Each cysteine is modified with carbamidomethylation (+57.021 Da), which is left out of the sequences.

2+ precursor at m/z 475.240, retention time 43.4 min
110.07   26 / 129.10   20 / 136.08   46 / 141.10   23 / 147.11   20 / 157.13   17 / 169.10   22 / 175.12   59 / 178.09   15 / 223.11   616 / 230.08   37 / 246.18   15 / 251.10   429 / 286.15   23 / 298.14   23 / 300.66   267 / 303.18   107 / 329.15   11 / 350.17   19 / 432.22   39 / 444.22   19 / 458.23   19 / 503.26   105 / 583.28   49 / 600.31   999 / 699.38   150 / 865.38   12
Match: SYVPAEQR
Confidence: 99%
Chemical formula: C41H64N12O14
Calculated mass: 948.4665 Da
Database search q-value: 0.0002
Interpreted peaks:
ion	m/z
immonium Y	136.08
internal PA-CO	141.10
internal PA	169.10
y1	175.12
a2	223.11
b2	251.10
y2-NH3	286.15
internal PAE	298.14
y5^2	300.66
y2	303.18
internal AEQ	329.15
b3	350.17
y3	432.22
y4	503.26
y5-NH3	583.28
y5	600.31
y6	699.38

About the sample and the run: This one is from Saccharomyces cerevisiae. Sample details: material: mitochondria. The proteins had been digested by trypsin. Data acquired on Orbitrap Exploris 480.